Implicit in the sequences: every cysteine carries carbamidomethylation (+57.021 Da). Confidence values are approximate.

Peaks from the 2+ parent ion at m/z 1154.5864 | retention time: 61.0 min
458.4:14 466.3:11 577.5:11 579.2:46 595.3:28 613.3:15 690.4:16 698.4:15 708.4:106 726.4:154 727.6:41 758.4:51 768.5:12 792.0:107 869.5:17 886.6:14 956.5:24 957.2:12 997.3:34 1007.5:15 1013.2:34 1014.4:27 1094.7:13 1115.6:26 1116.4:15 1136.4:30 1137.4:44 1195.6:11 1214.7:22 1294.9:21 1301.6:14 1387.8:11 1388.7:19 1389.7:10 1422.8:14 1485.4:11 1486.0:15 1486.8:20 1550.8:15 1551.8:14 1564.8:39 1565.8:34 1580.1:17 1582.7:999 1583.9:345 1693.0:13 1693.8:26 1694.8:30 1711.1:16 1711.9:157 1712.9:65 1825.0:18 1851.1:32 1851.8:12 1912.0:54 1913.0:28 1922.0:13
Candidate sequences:
* SPVISIEPPSSTVQQGQDASFK(+6.02) | high, 99%
Mods: a heavy SILAC label on K22 | Monoisotopic mass: 2307.1690 Da | Share of listed intensity explained: 68% | Cleavages seen: 10 of 21 | Taxon: Mus musculus
What each peak is: b6-H2O+ 579.2; b7-H2O+ 708.4; b7+ 726.4; b7+ iso1 727.6; y7+ 758.4; y15++ 792.0; y18++ 956.5; y19++ 1013.2; y11+ 1214.7; b13+ 1294.9; b14+ 1422.8; y15-H2O+ 1564.8; y15+ 1582.7; y16-H2O+ 1693.8; y16-NH3+ 1694.8; y16+ 1711.9; y16+ iso1 1712.9; b18+ 1851.1; y18+ 1912.0; y18+ iso1 1913.0; b19+ 1922.0

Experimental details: Sampled organism(s): Mus musculus. Conditions of this sample: strain: TtT/GF; material: cultured cells; silac mix: vehicle (light) and TGFβ (heavy); fraction: fraction 3. For digestion, trypsin was used. Instrument of acquisition: LTQ Orbitrap. MS2 resolution: low (0.5 m/z tolerance).